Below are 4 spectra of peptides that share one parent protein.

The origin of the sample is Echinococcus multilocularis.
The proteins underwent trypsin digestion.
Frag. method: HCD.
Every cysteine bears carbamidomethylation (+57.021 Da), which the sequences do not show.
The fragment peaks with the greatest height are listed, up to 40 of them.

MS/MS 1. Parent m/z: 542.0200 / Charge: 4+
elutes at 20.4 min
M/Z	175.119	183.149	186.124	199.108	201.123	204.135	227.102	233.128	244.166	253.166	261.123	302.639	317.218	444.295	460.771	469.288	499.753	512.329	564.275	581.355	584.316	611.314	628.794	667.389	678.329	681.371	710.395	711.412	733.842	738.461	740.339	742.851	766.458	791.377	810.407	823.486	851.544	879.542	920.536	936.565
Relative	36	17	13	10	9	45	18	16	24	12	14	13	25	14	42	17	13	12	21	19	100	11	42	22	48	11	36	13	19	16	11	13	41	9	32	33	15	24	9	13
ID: LRAQDPEVEELQHECRR
Assignment confidence: high, 99%
Next best: none
Annotation: 584.316 [b5+], 678.329 [y10++], 628.794 [y9++], 175.119 [y1+], 810.407 [b7+], 564.275 [y8++], 733.842 [y11-H2O++], 227.102 [int PE], 469.288 [b4+], 499.753 [y7++], 742.851 [y11++], 253.166 [b2-NH3+], 681.371 [b6+], 199.108 [int PE-CO], 791.377 [y12++]

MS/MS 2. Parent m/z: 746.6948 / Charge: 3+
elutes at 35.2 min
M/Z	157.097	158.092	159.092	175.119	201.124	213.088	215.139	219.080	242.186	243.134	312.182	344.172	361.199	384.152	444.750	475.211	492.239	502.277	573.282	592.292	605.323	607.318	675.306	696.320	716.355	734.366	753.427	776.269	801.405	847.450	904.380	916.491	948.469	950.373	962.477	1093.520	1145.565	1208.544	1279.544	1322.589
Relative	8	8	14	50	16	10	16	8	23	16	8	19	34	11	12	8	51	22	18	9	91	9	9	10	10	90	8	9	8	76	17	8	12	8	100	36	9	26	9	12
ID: LKKPDGNYNDMDLELMWR
Assignment confidence: high, 99%
Next best: none
Annotation: 962.477 [y7+], 605.323 [y4+], 734.366 [y5+], 847.450 [y6+], 492.239 [y3+], 175.119 [y1+], 1093.520 [y8+], 361.199 [y2+], 1208.544 [y9+], 242.186 [b2+], 344.172 [y2-NH3+], 573.282 [b10++], 215.139 [int LE-CO], 243.134 [int LE], 159.092 [W immonium], 1322.589 [y10+], 384.152 [int PDGN], 213.088 [int PD], 696.320 [b12++], 716.355 [y5-H2O+], 1145.565 [b10+], 753.427 [b7+], 916.491 [b8+], 475.211 [y3-NH3+], 158.092 [y1-NH3+]

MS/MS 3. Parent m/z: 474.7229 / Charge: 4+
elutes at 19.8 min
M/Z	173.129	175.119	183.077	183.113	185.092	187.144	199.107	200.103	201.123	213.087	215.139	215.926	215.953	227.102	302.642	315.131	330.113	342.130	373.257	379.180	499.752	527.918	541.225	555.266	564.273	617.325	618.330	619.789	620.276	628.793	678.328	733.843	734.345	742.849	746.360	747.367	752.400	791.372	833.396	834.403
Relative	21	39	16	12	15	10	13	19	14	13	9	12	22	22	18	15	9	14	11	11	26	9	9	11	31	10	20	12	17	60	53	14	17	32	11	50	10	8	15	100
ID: AQDPEVEELQHECRR
Assignment confidence: high, 99%
Next best: none
Annotation: 628.793 [y9++], 678.328 [y10++], 175.119 [y1+], 742.849 [y11++], 564.273 [y8++], 499.752 [y7++], 227.102 [int PE], 200.103 [b2+], 734.345 [y11-H2O++ isotope], 620.276 [y9-NH3++], 183.077 [b2-NH3+], 315.131 [b3+], 185.092 [int DP-CO], 733.843 [y11-H2O++], 342.130 [int DPE], 199.107 [int PE-CO], 213.087 [int DP], 619.789 [y9-H2O++], 555.266 [y8-H2O++], 379.180 [y5++], 527.918 [y12+++], 541.225 [b5+], 791.372 [y12++]

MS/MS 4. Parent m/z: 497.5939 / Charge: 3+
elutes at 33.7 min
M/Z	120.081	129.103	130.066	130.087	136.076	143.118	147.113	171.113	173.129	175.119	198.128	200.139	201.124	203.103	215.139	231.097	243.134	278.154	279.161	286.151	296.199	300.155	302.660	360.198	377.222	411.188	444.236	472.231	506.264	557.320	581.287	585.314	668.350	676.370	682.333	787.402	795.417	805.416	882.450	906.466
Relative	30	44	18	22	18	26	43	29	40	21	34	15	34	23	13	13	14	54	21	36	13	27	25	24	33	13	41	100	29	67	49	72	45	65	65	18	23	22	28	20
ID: REWITEGLEVMK
Assignment confidence: high, 99%
Next best: none
Annotation: 472.231 [b3+], 585.314 [b4+], 557.320 [a4+], 676.370 [y6+], 278.154 [y2+], 668.350 [b5-H2O+], 129.103 [y1-H2O+], 147.113 [y1+], 444.236 [a3+], 286.151 [b2+], 377.222 [y3+], 171.113 [int GL], 506.264 [y4+], 300.155 [int EGL], 143.118 [int GL-CO], 360.198 [y3-NH3+], 203.103 [int TE-CO], 130.087 [y1-NH3+], 805.416 [y7+], 906.466 [y8+], 787.402 [y7-H2O+], 243.134 [int LE], 215.139 [int IT], 231.097 [int TE]

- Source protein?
  Regulator of microtubule dynamics protein 1 (EmuJ_000907600, A0A068Y9G2).

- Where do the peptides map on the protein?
  LKKPDGNYNDMDLELMWR (25-42), REWITEGLEVMK (63-74), LRAQDPEVEELQHECRR (211-227), AQDPEVEELQHECRR (213-227).

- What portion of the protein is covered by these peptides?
  20% of the sequence (47 out of 230 residues).